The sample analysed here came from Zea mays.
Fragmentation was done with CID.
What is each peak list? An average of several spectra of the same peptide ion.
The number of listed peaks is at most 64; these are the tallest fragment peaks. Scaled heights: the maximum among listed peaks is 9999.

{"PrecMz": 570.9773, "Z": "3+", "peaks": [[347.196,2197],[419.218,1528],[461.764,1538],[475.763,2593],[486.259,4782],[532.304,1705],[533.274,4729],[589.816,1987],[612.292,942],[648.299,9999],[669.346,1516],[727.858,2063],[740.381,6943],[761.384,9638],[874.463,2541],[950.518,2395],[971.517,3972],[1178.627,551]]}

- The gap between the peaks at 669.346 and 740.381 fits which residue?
  The gap equals 71.035 and corresponds to alanine (A), which has a residue mass of 71.037.

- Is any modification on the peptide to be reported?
  No, nothing to report.

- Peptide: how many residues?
  It has 15 residues.

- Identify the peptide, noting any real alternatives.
    KKPGEEAPLLDWATR: 99%

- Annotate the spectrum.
  - 347.196: y3
- 533.274: y4
- 648.299: y5
- 761.384: y6
- 874.463: y7
- 971.517: y8
- 486.259: y8^2
- 727.858: y13^2
- 669.346: b6
- 740.381: b7
- 419.218: b8^2
- 950.518: b9
- 475.763: b9^2
- 532.304: b10^2
- 1178.627: b11
- 589.816: b11^2

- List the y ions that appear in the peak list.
  y3, y4, y5, y6, y7, y8 and y13.

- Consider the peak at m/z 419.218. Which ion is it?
  The signal at m/z 419.218 corresponds to b8^2, namely the first 8 residues (KKPGEEAP), charge 2+.

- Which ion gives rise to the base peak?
  That's y5 at m/z 648.299, in other words the last 5 residues (DWATR), charge 1+.